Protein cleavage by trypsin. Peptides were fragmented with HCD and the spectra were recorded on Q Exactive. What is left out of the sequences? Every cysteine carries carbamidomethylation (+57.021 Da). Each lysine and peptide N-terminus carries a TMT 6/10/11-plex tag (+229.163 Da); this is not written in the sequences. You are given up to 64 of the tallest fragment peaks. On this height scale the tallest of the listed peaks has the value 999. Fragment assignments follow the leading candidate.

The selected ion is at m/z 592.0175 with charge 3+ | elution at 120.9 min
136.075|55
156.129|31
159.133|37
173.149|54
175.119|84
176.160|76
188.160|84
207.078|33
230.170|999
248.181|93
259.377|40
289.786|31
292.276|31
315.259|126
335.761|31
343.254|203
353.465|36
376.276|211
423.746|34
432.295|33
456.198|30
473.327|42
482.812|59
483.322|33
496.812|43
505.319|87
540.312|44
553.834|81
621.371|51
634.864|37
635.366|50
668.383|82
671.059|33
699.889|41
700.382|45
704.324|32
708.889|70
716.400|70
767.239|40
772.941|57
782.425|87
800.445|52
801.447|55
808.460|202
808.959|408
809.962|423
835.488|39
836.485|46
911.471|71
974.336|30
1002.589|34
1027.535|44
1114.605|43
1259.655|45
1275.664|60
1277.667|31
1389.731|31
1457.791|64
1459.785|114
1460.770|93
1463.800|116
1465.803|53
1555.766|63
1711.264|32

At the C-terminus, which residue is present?
Lysine (K)

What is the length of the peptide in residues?
8 residues long.

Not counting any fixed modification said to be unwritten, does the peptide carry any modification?
Modifications to report: none.

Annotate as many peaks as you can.
230.170: whole tag
376.276: y1
343.254: b1
315.259: a1
782.425: y4
505.319: y2
668.383: y3
553.834: b5^2
911.471: y5
716.400: y7^2
136.075: immonium Y
635.366: b6^2
700.382: b7^2 isotope
496.812: b4^2
699.889: b7^2
634.864: y6^2
432.295: b3^2

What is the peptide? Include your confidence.
LYKENYEK
Match confidence: 0.99

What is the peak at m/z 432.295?
At m/z 432.295 the ion is b3^2, which denotes the first 3 residues (LYK), charge 2+.

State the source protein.
Nebulin (Neb, A0A571BF58), residues 381 to 388.

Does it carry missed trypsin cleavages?
1 altogether: after K3.

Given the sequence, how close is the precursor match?
The m/z should be 592.0167 in theory, so the error is +1.4 ppm.